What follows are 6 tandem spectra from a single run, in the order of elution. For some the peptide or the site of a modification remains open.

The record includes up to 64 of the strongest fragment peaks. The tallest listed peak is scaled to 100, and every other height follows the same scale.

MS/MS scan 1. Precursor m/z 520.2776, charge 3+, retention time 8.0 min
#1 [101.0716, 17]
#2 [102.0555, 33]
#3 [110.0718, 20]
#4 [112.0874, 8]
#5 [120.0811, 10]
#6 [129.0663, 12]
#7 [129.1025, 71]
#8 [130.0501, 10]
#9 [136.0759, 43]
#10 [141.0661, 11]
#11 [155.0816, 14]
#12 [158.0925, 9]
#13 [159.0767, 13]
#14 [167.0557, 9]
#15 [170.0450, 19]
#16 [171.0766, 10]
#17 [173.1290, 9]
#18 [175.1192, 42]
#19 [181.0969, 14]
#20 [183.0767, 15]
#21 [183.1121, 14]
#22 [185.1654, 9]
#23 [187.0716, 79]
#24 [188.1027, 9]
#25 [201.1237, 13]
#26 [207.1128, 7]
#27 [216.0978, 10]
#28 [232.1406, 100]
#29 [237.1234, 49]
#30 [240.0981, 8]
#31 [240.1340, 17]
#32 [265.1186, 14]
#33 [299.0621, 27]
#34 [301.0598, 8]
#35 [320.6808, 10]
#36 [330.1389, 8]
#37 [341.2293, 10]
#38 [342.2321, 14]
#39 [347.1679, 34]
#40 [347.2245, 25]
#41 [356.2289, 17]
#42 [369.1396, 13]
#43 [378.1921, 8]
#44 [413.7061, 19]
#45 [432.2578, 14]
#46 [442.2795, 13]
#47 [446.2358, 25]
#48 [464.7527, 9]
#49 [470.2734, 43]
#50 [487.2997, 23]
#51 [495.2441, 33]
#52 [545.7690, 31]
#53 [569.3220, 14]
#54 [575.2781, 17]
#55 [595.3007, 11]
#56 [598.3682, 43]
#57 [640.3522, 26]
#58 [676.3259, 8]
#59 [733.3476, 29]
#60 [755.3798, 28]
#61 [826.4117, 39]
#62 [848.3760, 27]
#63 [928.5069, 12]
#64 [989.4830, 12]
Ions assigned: y1 +R 175.12 | y2 +G 232.14 | y3 +N[Deamidated] 347.17 | y4 +V 446.24 | y5 +E 575.28 | y6 +T 676.33 | y7 +G 733.35 | y8 +D 848.38 | b3 +RAL 341.23 | b4 +E 470.27 | b5 +K 598.37 | b6(2+) +L 356.23 | y1-NH3 158.09 | y3-NH3 330.14 | b6-H2O(2+) 347.22 | a4 442.28 | immonium E 102.06 | immonium R-NH3 112.09
Candidate: RALEKLDGTEVN[Deamidated]GR
Reliability: confident, 99%
Precursor neutral mass: 1557.811 Da

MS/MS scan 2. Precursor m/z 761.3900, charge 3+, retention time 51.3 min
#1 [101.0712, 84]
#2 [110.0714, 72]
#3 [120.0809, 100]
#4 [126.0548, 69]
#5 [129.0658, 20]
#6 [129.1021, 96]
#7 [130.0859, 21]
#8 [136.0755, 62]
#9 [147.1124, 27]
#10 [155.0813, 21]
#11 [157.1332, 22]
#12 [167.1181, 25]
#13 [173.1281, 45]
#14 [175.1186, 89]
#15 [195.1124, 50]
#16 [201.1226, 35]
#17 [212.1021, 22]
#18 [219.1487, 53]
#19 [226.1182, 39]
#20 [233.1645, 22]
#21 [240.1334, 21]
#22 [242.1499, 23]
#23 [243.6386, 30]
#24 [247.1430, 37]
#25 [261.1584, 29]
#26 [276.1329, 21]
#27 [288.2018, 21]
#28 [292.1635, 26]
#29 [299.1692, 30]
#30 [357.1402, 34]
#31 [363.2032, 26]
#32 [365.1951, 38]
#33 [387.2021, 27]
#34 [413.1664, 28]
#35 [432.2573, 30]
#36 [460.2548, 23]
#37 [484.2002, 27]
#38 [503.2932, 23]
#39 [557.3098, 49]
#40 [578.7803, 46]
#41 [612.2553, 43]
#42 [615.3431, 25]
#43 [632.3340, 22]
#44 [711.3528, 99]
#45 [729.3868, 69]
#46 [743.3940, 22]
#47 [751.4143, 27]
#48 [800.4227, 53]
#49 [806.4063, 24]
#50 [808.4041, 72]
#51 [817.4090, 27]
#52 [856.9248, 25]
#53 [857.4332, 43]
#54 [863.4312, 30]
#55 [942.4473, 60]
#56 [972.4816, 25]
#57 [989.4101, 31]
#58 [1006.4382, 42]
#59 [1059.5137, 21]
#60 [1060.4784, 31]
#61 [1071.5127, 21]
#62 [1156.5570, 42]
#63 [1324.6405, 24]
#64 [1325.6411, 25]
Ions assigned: y1 +R 175.12 | y3 +KE 432.26 | y5 +AE 632.33 | y6 +P 729.39 | y6(2+) 365.20 | y7 +A 800.42 | y11 1156.56 | y11(2+) 578.78 | y13 +PA 1324.64 | y14(2+) +P 711.35 | y16(2+) +PP 808.40 | y17(2+) +P 856.92 | b2 +VF 247.14 | a2 219.15 | internal-APA 240.13 | internal-PPP 292.16 | internal-PSGD 357.14 | internal-PPPA 363.20 | internal-PPPPA 460.25 | internal-PPPPPA 557.31 | immonium Q 101.07 | immonium F 120.08 | y17(2+) iso1 857.43 | y13 iso1 1325.64
Candidate: VFQPPPPPPPAPSGDAPAEKER at M+1
Reliability: leaning, 70%
Lower-ranked matches: VFQ[Deamidated]PPPPPPPAPSGDAPAEKER, doubtful, 20%
The 1 Da shift has two readings: isotope or deamidation.
Precursor neutral mass: 2281.148 Da (M+1 peak)

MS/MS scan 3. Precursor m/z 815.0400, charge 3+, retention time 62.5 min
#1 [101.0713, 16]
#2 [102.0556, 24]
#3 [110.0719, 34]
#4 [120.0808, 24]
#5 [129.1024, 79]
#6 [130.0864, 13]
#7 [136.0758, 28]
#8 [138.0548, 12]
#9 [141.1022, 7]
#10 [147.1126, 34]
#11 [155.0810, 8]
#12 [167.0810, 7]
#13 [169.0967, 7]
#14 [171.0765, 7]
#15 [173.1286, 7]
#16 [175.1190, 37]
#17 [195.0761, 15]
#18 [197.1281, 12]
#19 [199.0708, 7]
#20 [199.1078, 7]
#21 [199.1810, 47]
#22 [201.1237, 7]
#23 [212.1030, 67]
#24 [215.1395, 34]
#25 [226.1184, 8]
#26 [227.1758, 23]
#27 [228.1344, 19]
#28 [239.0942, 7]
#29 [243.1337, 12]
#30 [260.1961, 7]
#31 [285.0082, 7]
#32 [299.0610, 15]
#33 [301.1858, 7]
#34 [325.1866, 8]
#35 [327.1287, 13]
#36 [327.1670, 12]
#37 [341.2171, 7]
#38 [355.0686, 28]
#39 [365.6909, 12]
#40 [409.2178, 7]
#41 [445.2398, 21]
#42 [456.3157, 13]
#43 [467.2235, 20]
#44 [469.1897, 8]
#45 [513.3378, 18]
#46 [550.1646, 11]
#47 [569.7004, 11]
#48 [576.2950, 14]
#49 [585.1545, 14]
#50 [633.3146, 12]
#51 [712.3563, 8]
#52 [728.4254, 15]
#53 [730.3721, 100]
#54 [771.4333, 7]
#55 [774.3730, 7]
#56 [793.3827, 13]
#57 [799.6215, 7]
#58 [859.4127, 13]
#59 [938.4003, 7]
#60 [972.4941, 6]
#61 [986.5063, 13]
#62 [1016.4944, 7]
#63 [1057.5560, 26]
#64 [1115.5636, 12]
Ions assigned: y1 +K 147.11 | y6 576.30 | y7 +G 633.31 | y8 +P 730.37 | y8(2+) 365.69 | y9 +E 859.41 | y10 +L 972.49 | y18(2+) 938.40 | b2 +LE 243.13 | y1-H2O 129.10 | y1-NH3 130.09 | y8-H2O 712.36 | a2 215.14 | immonium E 102.06
Candidate: LEPN[Deamidated]LGEDDEDKDLEPGPSGTSK
Reliability: leaning, 75%
Lower-ranked matches: LEPNLGEDDEDKDLEPGPSGTSK at M+1, doubtful, 10%
The 1 Da shift has two readings: isotope or deamidation.
Precursor neutral mass: 2442.098 Da

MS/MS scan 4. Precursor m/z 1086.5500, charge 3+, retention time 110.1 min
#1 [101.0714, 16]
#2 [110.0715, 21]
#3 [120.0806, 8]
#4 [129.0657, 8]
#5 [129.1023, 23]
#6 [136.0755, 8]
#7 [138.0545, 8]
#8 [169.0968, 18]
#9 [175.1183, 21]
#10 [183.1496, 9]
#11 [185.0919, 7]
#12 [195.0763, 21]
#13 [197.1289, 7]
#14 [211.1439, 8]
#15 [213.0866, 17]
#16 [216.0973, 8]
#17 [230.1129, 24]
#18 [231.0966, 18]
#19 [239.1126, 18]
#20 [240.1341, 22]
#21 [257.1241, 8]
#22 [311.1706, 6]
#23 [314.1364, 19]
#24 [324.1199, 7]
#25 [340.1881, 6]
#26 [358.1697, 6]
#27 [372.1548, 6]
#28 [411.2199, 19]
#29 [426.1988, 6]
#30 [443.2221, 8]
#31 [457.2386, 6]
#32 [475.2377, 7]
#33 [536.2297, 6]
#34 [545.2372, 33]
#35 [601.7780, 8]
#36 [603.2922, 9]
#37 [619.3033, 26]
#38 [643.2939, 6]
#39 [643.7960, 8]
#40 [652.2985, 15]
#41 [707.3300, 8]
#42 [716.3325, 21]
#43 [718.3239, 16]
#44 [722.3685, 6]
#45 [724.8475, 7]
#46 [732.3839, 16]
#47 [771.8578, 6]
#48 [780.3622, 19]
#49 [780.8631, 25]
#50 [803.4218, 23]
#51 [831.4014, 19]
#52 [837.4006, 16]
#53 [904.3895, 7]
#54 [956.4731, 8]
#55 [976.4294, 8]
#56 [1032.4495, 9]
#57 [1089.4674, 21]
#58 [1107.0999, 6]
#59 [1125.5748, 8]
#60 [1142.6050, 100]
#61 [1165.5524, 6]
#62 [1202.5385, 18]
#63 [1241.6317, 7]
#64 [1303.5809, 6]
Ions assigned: y5 619.30 | y6 +I 732.38 | y7 +A 803.42 | y10 +PLE 1142.61 | y24(2+) 1241.63 | b2 +HT 239.11 | b4 +HV 475.24 | b5 +Q 603.29 | b6 +D 718.32 | b8 +GE 904.39 | b10 +AG 1032.45 | b11 +G 1089.47 | b11(2+) 545.24 | b12 +I 1202.54 | b12(2+) 601.78 | b13 +T 1303.58 | b13(2+) 652.30 | b14(2+) +Q 716.33 | b15(2+) +Q 780.36 | y1-H2O 129.10 | y10-NH3 1125.57 | b11-H2O(2+) 536.23 | b13-H2O(2+) 643.29 | b13-NH3(2+) 643.80 | b14-H2O(2+) 707.33 | b15-NH3(2+) 771.86 | internal-AG 129.07 | internal-PL-CO 183.15 | internal-VP 197.13 | internal-PL 211.14 | internal-TN 216.10 | internal-TQ 230.11 | internal-QQ 257.12 | internal-NVP 311.17 | internal-TQQ 358.17 | internal-PLEA 411.22 | immonium Q 101.07 | immonium H 110.07 | b15(2+) iso1 780.86
Candidate: HTHVQDGEAGGITQQIGATNVPLEAINEQTK at M+1
Reliability: fairly confident, 90%
Precursor neutral mass: 3256.628 Da (M+1 peak)

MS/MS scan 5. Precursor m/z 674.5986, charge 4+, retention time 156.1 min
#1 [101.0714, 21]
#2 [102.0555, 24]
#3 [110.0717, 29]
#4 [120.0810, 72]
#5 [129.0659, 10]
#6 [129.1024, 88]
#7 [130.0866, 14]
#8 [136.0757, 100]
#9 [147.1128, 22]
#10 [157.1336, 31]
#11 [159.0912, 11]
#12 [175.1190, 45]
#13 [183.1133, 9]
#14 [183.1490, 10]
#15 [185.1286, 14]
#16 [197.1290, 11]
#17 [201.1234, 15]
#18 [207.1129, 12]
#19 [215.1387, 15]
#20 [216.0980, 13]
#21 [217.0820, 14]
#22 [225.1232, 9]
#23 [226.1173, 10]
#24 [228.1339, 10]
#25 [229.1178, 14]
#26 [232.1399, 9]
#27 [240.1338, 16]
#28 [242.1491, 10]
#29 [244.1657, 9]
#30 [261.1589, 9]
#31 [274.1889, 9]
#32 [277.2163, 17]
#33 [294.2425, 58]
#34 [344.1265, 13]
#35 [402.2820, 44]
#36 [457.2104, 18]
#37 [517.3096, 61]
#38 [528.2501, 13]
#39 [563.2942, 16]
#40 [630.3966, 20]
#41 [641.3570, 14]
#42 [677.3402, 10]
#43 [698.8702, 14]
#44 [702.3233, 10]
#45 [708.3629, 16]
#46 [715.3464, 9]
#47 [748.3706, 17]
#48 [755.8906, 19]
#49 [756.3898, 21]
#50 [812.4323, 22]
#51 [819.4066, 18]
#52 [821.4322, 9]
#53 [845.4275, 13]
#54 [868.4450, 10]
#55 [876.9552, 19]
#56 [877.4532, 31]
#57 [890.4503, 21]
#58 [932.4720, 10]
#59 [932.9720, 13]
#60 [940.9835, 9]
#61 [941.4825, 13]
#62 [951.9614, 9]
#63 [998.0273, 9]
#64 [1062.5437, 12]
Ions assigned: y1 +R 175.12 | y2 +V 274.19 | y3 +K 402.28 | y4 +D 517.31 | y5 +I 630.40 | y10(2+) 641.36 | y11(2+) +D 698.87 | y12(2+) +N 755.89 | y13(2+) +L 812.43 | y14(2+) +E 876.96 | y15(2+) +Q 940.98 | y17(3+) +EL 708.36 | b2 +TN[Deamidated] 217.08 | b16(2+) 951.96 | y14-NH3(2+) 868.45 | y15-NH3(2+) 932.47 | b9-NH3(2+) 528.25 | internal-VE-CO 201.12 | internal-LN 228.13 | internal-VE 229.12 | internal-LQ 242.15 | immonium Q 101.07 | immonium E 102.06 | immonium F 120.08 | immonium Y 136.08 | y12(2+) iso1 756.39 | y14(2+) iso1 877.45 | y15-NH3(2+) iso1 932.97 | y15(2+) iso1 941.48
Candidate: TN[Deamidated]EKVELQELNDRFANYIDKVR
Reliability: tentative, 60%
Lower-ranked matches: TNEKVELQ[Deamidated]ELNDRFANYIDKVR, tentative, 40%
The peaks do not settle the modification site.
Precursor neutral mass: 2694.365 Da

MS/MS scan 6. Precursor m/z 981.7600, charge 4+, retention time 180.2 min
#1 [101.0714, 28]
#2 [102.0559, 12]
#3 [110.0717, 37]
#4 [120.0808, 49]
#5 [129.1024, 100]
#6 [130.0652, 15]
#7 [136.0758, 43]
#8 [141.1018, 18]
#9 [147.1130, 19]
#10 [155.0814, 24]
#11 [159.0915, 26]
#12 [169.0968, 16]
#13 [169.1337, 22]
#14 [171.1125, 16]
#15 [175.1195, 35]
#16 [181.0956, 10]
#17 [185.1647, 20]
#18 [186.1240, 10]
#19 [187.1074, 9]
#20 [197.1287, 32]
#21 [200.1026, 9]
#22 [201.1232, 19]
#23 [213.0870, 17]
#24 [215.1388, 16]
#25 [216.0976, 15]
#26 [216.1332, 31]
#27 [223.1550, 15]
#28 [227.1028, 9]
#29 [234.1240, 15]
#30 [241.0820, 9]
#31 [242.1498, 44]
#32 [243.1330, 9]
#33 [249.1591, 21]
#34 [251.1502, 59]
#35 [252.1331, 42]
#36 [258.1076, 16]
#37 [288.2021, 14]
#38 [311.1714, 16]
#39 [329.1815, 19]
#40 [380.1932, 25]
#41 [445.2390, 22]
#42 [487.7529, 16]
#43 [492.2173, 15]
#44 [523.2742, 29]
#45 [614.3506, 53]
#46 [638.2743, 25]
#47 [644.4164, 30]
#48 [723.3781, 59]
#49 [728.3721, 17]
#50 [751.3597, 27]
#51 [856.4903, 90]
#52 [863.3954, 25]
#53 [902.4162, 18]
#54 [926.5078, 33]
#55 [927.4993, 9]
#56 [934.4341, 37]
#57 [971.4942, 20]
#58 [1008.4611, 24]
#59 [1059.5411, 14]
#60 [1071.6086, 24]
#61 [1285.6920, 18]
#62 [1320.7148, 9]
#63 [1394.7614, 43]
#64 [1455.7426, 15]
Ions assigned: y1 +R 175.12 | y2 +L 288.20 | y6 644.42 | y8 +PD 856.49 | y10 +SK 1071.61 | y12 +DV 1285.69 | b2 +LH 251.15 | b3 +E 380.19 | b5 +EE 638.27 | b6 +I 751.36 | b8 +QE 1008.46 | b18(3+) 728.37 | a2 223.16 | immonium Q 101.07 | immonium E 102.06 | immonium H 110.07
Candidate: LHEEEIQELQAQIQEQHVQIDVDVSKPDLTAALR at M+1
Reliability: fairly confident, 85%
Precursor neutral mass: 3923.011 Da (M+1 peak)

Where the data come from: The sample comes from Homo sapiens. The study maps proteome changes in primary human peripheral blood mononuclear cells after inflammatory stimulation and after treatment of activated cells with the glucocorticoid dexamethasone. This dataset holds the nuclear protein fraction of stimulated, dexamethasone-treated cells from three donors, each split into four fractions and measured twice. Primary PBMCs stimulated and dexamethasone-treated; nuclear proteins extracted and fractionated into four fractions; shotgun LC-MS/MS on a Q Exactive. Conditions of this sample: material: peripheral blood mononuclear cells; treatment: inflammatory stimulation plus dexamethasone; extract: nuclear proteins; method: Q Exactive LC-MS/MS. Enzyme used for proteolysis: trypsin. MS/MS fragmentation: HCD.